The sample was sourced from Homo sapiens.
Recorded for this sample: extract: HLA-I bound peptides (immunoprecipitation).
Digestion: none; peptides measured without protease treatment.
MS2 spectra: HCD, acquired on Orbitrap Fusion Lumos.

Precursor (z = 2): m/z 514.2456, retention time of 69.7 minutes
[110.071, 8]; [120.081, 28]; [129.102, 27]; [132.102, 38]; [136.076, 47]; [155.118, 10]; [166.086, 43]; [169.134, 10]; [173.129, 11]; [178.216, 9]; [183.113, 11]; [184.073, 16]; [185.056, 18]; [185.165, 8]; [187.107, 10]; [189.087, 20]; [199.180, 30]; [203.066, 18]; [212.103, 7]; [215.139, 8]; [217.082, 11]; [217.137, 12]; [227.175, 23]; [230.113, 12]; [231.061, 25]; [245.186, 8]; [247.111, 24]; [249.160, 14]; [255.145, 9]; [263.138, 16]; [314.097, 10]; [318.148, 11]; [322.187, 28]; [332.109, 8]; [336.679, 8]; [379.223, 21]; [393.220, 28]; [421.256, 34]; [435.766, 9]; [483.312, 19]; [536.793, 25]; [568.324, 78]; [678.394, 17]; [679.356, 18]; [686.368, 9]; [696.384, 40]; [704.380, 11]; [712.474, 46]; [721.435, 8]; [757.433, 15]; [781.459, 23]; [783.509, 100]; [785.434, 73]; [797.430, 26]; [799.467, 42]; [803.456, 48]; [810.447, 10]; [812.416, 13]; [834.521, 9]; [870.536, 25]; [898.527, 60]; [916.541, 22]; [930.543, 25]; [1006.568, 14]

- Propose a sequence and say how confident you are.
  DDTQFVRF, 99%

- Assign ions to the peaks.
  120.081 (imm F) | 166.086 (y1) | 203.066 (a2) | 231.061 (b2) | 314.097 (b3-18) | 322.187 (y2) | 332.109 (b3) | 421.256 (y3) | 568.324 (y4) | 679.356 (y5-17) | 696.384 (y5) | 797.430 (y6)

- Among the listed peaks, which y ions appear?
  y1, y2, y3, y4, y5 and y6.

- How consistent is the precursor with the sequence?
  The m/z should be 514.2458 in theory, so the error is -0.4 ppm.

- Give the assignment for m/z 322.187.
  For m/z 322.187, the assignment is y2: the last 2 residues (RF), charge 1+.